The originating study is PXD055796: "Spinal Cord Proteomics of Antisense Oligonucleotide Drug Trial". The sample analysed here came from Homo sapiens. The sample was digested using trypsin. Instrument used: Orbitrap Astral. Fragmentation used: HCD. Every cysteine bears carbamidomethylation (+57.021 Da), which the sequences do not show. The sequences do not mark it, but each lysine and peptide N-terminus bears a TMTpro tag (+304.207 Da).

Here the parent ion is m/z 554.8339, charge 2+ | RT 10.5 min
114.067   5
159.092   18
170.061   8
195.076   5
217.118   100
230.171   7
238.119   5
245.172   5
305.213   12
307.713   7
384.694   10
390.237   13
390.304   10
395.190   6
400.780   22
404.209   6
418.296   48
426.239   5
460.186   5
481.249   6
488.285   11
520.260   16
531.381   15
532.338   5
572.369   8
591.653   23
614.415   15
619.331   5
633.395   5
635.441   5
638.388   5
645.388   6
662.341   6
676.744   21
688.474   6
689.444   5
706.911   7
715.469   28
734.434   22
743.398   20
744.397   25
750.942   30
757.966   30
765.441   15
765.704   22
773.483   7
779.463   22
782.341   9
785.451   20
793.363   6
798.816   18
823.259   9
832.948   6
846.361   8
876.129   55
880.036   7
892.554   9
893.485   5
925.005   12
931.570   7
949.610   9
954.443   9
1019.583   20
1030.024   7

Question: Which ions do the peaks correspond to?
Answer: y2 at 217.118; b1 at 418.296; b2 at 531.381; b4 at 779.463; b5 at 892.554; b3-18 at 614.415; b4-64 at 715.469; a1 at 390.304; tag ion at 305.213

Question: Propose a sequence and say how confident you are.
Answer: {"IITM[+15.9949]LPT": "90%"}

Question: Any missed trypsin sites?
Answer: Zero.